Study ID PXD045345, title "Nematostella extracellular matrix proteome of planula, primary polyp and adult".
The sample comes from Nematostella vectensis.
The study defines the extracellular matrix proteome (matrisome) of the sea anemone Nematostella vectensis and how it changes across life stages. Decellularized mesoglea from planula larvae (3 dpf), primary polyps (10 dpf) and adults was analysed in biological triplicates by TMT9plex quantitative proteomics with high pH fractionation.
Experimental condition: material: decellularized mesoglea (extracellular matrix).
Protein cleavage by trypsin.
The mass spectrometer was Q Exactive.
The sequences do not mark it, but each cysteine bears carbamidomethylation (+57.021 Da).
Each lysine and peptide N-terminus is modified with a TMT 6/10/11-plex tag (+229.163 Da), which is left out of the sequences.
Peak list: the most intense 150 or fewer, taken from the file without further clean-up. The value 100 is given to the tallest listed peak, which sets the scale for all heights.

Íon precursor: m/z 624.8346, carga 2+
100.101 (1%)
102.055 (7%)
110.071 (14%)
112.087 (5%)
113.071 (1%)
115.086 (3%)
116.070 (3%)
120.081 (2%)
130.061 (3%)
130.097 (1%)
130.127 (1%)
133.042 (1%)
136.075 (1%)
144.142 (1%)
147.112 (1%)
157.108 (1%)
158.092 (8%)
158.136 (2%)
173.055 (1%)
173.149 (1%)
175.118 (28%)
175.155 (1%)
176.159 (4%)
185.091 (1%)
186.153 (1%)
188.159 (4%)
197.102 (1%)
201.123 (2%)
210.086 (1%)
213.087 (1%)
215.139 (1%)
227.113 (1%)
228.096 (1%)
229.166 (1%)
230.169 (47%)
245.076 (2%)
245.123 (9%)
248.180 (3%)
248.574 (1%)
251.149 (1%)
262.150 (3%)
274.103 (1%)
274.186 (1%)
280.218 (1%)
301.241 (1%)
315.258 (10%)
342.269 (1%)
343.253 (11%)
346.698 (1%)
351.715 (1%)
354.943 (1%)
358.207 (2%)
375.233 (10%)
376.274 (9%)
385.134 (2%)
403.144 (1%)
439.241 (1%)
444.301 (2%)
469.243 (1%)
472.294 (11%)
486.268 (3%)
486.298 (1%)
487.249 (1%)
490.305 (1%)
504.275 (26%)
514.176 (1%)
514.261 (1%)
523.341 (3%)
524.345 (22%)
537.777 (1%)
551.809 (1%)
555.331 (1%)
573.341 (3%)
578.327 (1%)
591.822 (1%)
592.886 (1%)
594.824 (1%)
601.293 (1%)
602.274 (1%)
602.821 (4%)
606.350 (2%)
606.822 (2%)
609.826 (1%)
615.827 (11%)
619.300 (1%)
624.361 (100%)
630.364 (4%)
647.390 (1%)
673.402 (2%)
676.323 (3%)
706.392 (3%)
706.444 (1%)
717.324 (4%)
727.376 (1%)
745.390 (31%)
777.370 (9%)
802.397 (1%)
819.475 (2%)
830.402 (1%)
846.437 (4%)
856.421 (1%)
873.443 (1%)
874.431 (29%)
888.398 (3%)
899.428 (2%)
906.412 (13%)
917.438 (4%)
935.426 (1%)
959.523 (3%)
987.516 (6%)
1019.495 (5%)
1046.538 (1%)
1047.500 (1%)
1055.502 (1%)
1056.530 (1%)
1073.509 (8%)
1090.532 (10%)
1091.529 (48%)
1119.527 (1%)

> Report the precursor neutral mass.
1247.655 Da, from (m/z − 1.00728) × 2.

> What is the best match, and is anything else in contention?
{"IETGDELSR": 0.99}

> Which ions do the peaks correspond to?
[(102.055, "Imm-E"), (112.087, "Imm-R-NH3"), (157.108, "y1-H2O+"), (158.092, "y1-NH3+"), (173.055, "int GD"), (175.118, "y1+"), (201.123, "int LS"), (230.169, "whole tag"), (245.076, "int DE"), (245.123, "y2-NH3+"), (262.150, "y2+"), (274.103, "int TGD"), (315.258, "a1+"), (343.253, "b1+"), (358.207, "y3-NH3+"), (375.233, "y3+"), (403.144, "int ETGD"), (444.301, "a2+"), (472.294, "b2+"), (486.268, "y4-H2O+"), (487.249, "y4-NH3+"), (504.275, "y4+"), (555.331, "b3-H2O+"), (573.341, "b3+"), (601.293, "y5-H2O+"), (602.274, "y5-NH3+"), (615.827, "prec-H2O++"), (619.300, "y5+"), (630.364, "b4+"), (676.323, "y6+"), (727.376, "b5-H2O+"), (745.390, "b5+"), (777.370, "y7+"), (846.437, "a6+"), (856.421, "b6-H2O+"), (874.431, "b6+"), (888.398, "y8-H2O+"), (906.412, "y8+"), (959.523, "a7+"), (987.516, "b7+"), (1056.530, "b8-H2O+")]

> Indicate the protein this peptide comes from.
Coactosin-like protein (NEMVEDRAFT_v1g170922, A7SI89), residues 66 to 74.